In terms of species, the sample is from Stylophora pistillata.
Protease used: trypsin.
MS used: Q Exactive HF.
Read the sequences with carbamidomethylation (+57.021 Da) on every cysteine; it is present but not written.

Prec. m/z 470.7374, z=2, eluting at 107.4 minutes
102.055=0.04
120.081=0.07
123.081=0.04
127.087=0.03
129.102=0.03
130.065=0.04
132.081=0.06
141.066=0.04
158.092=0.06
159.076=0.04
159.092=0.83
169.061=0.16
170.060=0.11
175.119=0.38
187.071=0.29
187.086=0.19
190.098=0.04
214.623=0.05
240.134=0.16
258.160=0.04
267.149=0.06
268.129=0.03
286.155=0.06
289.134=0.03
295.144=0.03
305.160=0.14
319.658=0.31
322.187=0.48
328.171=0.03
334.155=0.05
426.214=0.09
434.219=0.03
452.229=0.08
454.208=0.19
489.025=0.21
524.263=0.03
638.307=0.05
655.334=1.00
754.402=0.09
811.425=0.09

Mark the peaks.
102.055 is a1, 120.081 is immonium F, 158.092 is y1-17, 159.076 is a2, 159.092 is immonium W, 169.061 is b2-18, 175.119 is y1, 187.071 is b2, 258.160 is VW-28 internal, 267.149 is FF-28 internal, 268.129 is b3-18, 286.155 is VW internal, 295.144 is FF internal, 305.160 is y2-17, 319.658 is y4-17^2+, 322.187 is y2, 328.171 is y4^2+, 334.155 is WF internal, 452.229 is y3-17, 454.208 is b4-18, 638.307 is y4-17, 655.334 is y4, 754.402 is y5, 811.425 is y6

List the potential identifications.
EGVWFFR, probability 0.98

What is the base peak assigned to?
The peak at m/z 655.334 is y4: the last 4 residues (WFFR), charge 1+.

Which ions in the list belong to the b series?
b2.